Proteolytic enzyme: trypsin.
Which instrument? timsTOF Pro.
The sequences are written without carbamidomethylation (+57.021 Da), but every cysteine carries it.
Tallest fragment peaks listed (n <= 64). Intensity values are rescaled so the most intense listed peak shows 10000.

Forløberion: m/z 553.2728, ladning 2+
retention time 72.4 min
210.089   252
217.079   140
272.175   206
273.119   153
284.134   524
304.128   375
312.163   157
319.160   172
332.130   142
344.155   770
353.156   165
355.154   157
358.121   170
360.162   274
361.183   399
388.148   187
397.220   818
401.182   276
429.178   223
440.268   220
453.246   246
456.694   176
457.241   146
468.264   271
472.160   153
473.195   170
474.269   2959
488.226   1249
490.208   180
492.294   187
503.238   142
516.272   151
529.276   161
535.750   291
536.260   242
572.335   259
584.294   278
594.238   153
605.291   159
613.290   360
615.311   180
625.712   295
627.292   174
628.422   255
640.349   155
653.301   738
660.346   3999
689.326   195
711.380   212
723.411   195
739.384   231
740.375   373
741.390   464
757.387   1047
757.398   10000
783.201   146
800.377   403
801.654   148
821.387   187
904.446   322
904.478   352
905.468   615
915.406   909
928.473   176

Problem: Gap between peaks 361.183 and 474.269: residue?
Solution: Between the peaks lies a gap of 113.086, matching leucine or isoleucine (L/I), for which the residue mass is 113.084.

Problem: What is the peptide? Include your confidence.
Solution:
1. SNFPWLADR, probability 99%

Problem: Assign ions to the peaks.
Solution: 757.398 y6, 660.346 y5, 474.269 y4, 344.155 y3-NH3, 361.183 y3, 740.375 y6-NH3, 904.478 y7, 468.264 int. PWLA, 739.384 y6-H2O, 429.178 b4-NH3, 273.119 y2-NH3, 457.241 y4-NH3